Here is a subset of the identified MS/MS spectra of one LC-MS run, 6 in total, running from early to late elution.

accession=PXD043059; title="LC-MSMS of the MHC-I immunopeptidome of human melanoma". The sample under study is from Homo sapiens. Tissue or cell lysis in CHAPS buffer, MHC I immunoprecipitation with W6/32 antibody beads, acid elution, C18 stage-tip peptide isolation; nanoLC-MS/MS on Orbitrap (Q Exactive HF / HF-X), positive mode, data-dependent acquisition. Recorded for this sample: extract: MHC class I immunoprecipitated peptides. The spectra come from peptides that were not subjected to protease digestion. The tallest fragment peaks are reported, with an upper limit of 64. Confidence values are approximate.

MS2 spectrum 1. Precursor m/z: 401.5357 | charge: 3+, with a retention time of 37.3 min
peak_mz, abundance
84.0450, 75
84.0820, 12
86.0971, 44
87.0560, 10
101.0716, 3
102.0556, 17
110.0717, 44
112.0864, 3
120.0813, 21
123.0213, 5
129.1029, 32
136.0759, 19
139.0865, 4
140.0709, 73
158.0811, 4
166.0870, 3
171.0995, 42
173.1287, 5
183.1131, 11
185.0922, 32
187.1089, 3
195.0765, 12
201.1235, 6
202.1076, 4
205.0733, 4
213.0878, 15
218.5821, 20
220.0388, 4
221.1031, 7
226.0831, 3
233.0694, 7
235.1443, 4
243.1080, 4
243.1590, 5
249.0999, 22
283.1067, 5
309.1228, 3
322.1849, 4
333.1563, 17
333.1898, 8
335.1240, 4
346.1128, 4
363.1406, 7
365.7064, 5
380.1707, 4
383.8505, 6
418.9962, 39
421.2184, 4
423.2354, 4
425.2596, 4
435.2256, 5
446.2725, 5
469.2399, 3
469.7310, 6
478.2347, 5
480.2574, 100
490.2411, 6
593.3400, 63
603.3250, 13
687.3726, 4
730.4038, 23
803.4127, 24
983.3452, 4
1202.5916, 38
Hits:
#1 ETNQHIGTRF [near certain, 99%]
Calculated monoisotopic mass: 1201.5840 Da
Protein match: Ubiquitin carboxyl-terminal hydrolase 54 (USP54, Q70EL1)
Species: Homo sapiens
Residues the ladder does not order: E1-Q4
Identified fragments:
- 84.0450: imm(E-18)
- 86.0971: imm(L/I)
- 87.0560: imm(N)
- 101.0716: imm(Q)
- 102.0556: a1
- 110.0717: imm(H)
- 112.0864: imm(R-17)
- 120.0813: imm(F)
- 166.0870: y1
- 213.0878: b2-18
- 322.1849: y2
- 365.7064: y6(2+)
- 380.1707: internal NQH
- 421.2184: y7-17(2+)
- 423.2354: y3
- 478.2347: y8-17(2+)
- 480.2574: y4
- 593.3400: y5
- 730.4038: y6
- 1202.5916: p

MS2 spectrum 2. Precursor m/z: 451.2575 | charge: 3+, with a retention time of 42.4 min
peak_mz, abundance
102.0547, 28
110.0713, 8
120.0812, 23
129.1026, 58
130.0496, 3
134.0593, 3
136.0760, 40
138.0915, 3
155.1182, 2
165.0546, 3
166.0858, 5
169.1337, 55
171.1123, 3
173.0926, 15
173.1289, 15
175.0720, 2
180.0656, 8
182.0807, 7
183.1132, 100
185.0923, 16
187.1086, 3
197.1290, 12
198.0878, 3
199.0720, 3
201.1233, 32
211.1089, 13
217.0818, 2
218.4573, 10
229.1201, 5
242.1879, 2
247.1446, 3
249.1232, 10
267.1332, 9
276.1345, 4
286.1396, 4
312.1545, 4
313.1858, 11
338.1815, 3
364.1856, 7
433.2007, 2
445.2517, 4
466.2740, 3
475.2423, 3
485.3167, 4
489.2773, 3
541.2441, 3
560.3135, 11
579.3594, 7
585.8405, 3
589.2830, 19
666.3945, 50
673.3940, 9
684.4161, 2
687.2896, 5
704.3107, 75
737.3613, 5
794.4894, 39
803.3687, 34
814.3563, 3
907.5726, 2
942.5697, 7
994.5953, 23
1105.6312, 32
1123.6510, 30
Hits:
#1 EVESLKSIRKY [near certain, 99%]
Calculated monoisotopic mass: 1350.7507 Da
Residues the ladder does not order: E1-V2, R9-K10
Identified fragments:
- 102.0547: a1
- 136.0760: imm(Y)
- 182.0807: y1
- 201.1233: a2
- 211.1089: b2-18
- 229.1201: b2
- 445.2517: p-18(3+)
- 466.2740: y3
- 485.3167: internal KSIR
- 579.3594: y4
- 585.8405: b10(2+)
- 666.3945: y5
- 794.4894: y6
- 907.5726: y7
- 994.5953: y8
- 1105.6312: y9-18
- 1123.6510: y9

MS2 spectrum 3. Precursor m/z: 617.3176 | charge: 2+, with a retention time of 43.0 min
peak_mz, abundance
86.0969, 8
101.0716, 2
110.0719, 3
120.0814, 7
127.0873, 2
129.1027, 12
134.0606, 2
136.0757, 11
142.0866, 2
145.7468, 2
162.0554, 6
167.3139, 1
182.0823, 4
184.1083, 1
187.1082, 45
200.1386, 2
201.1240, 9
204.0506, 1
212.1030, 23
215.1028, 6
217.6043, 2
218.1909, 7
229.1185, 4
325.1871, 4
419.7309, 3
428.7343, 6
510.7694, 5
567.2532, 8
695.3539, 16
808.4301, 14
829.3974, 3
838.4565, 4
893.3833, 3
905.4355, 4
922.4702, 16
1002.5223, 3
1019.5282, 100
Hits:
#1 DVPNIKRNDY [near certain, 99%]
Calculated monoisotopic mass: 1232.6149 Da
Protein match: Eukaryotic translation initiation factor 5A-2 (EIF5A2, Q9GZV4)
Species: Homo sapiens
Residues the ladder does not order: D1-V2, R7-D9
Identified fragments:
- 86.0969: imm(L/I)
- 136.0757: imm(Y)
- 182.0823: y1
- 184.1083: internal PN-28
- 187.1082: a2
- 212.1030: internal PN
- 215.1028: b2
- 325.1871: b6-18(2+)
- 567.2532: y4
- 695.3539: y5
- 808.4301: y6
- 905.4355: y7-17
- 922.4702: y7
- 1019.5282: y8

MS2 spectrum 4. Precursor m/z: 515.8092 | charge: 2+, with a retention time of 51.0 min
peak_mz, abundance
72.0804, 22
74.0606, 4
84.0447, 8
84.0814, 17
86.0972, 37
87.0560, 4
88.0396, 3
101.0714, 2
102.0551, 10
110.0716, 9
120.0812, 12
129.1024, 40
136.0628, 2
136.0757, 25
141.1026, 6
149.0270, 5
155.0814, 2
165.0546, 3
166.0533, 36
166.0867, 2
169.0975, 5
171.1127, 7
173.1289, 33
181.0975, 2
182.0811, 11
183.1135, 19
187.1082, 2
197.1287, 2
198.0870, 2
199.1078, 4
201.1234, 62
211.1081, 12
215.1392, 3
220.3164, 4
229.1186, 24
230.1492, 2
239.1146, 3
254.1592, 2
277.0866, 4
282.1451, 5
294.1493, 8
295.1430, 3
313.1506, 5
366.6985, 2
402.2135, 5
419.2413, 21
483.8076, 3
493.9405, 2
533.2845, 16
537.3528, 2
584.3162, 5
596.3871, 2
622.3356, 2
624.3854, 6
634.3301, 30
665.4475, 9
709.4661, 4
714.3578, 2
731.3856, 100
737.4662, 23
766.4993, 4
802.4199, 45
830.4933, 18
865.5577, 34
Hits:
#1 SLPRGILKM[+15.9949] [very likely, 95%]
Calculated monoisotopic mass: 1029.6005 Da
Protein match: U3 small nucleolar RNA-associated protein 18 homolog (UTP18, Q9Y5J1)
Species: Homo sapiens
Residues the ladder does not order: S1-L2, P3-I6
Identified fragments:
- 84.0814: imm(K-17)
- 86.0972: imm(L/I)
- 102.0551: y1-64
- 166.0533: y1
- 173.1289: a2
- 183.1135: b2-18
- 201.1234: b2
- 230.1492: y2-64
- 294.1493: y2
- 483.8076: p-64(2+)
- 537.3528: internal PRGIL
- 596.3871: a6
- 624.3854: b6
- 665.4475: internal PRGILK
- 737.4662: b7
- 766.4993: y7-64
- 830.4933: y7
- 865.5577: b8

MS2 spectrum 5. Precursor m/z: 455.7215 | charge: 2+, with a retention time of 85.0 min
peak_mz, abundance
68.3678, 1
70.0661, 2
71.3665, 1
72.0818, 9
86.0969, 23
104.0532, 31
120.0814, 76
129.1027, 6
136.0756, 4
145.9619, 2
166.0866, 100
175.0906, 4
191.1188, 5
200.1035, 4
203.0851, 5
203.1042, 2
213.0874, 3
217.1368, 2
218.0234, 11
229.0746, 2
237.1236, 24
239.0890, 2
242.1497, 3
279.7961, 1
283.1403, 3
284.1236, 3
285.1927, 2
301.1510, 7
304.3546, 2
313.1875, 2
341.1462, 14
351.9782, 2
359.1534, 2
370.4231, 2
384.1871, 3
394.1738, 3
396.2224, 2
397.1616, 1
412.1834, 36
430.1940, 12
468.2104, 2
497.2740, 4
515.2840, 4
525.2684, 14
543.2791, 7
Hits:
#1 ETAGAIMAF [near certain, 99%]
Calculated monoisotopic mass: 909.4266 Da
Protein match: Equilibrative nucleoside transporter 1 (SLC29A1, Q99808)
Species: Homo sapiens
Residues the ladder does not order: E1-G4
Identified fragments:
- 86.0969: imm(L/I)
- 104.0532: imm(M)
- 120.0814: imm(F)
- 166.0866: y1
- 175.0906: internal MA-28
- 200.1035: internal AGA
- 203.0851: internal MA
- 203.1042: a2
- 213.0874: b2-18
- 237.1236: y2
- 242.1497: internal GAI
- 284.1236: b3-18
- 301.1510: internal TAGA
- 313.1875: internal AGAI
- 341.1462: b4-18
- 359.1534: b4
- 412.1834: b5-18
- 430.1940: b5
- 515.2840: a6
- 525.2684: b6-18
- 543.2791: b6

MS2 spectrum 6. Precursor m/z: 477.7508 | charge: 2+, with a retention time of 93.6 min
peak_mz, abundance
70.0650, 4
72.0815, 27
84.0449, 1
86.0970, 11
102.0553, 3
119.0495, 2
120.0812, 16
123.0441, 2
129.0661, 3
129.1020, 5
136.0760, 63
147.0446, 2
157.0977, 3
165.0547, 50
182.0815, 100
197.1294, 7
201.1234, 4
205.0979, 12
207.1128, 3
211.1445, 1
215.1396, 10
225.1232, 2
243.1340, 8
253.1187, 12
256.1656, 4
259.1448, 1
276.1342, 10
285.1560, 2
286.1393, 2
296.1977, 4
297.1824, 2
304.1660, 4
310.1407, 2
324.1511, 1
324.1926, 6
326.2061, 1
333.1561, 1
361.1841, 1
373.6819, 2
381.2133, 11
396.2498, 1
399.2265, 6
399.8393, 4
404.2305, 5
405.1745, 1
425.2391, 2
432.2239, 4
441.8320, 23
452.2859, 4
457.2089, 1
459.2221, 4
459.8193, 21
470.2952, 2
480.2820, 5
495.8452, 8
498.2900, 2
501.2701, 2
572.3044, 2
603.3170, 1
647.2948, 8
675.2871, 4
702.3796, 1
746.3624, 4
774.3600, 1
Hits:
#1 ELVGVFGAY [near certain, 99%]
Calculated monoisotopic mass: 953.4858 Da
Protein match: Protein CEBPZOS (CEBPZOS, A8MTT3)
Species: Homo sapiens
Residues the ladder does not order: E1-L2, V3-G4
Identified fragments:
- 72.0815: imm(V)
- 84.0449: imm(E-18)
- 86.0970: imm(L/I)
- 102.0553: a1
- 120.0812: imm(F)
- 129.0661: internal GA
- 129.1020: internal VG-28
- 136.0760: imm(Y)
- 157.0977: internal VG
- 182.0815: y1
- 205.0979: internal FG
- 215.1396: a2
- 225.1232: b2-18
- 243.1340: b2
- 253.1187: y2
- 256.1656: internal VGV
- 276.1342: internal FGA
- 304.1660: internal GVF
- 310.1407: y3
- 324.1926: b3-18
- 381.2133: b4-18
- 399.2265: b4
- 457.2089: y4
- 470.2952: a5
- 480.2820: b5-18
- 498.2900: b5
- 702.3796: b7